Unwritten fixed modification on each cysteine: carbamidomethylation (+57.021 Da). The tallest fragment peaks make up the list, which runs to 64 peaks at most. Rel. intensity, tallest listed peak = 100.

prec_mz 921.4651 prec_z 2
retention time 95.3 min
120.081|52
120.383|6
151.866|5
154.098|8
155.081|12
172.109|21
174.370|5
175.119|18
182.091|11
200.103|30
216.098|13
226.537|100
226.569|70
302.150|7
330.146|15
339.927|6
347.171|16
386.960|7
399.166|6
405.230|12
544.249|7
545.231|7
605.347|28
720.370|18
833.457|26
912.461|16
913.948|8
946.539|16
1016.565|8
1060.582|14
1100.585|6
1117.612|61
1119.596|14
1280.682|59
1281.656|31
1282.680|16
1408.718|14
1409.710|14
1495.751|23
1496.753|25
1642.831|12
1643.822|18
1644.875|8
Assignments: 175.119 (y1 +R) | 405.230 (y3 +VM) | 605.347 (y5 +SI) | 720.370 (y6 +D) | 833.457 (y7 +L) | 946.539 (y8 +I) | 1060.582 (y9 +N) | 1117.612 (y10 +G) | 1280.682 (y11 +Y) | 1408.718 (y12 +Q) | 1495.751 (y13 +S) | 1642.831 (y14 +F) | 200.103 (b2 +QA) | 347.171 (b3 +F) | 1100.585 (y10-NH3) | 182.091 (b2-H2O) | 330.146 (b3-NH3) | 544.249 (b5-H2O) | 545.231 (b5-NH3) | 172.109 (a2) | 912.461 (prec-H2O²⁺) | 216.098 (int SQ) | 120.081 (imm. F) | 1409.710 (y12 isotope) | 1496.753 (y13 isotope) | 1643.822 (y14 isotope)
Suggested sequence: QAFSQYGNILDSIVMR (99%)
Modifications: none
Molecular formula: C81H128N22O25S
Calculated mass: 1840.9142 Da
Protein match: RRM domain-containing protein (FOMPIDRAFT_1022753, S8FWH4)
Residues whose order the peaks leave open: Q1-A2, S12-I13, V14-M15

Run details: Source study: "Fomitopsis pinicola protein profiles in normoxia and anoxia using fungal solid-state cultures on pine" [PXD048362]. Species: Fomitopsis pinicola. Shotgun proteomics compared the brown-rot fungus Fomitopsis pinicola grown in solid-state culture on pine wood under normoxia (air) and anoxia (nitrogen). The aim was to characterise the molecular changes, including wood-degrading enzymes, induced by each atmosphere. Digestion of the proteins employed trypsin. The instrument in this experiment was Orbitrap Exploris 480.